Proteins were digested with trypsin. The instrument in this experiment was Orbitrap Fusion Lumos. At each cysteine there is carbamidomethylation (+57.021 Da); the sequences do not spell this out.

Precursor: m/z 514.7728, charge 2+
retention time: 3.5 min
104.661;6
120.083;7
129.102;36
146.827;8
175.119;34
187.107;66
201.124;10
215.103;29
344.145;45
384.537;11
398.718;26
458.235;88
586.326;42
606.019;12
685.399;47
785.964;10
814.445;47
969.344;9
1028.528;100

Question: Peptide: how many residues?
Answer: 9 residues.

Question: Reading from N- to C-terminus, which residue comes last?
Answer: Residue: arginine (R).

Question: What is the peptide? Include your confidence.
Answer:
1. DVEVKPADR | 0.99

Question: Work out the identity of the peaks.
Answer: {"175.119": "y1", "187.107": "a2", "215.103": "b2", "344.145": "b3", "398.718": "y7-H2O^2", "458.235": "y4", "586.326": "y5", "685.399": "y6", "814.445": "y7", "1028.528": "prec"}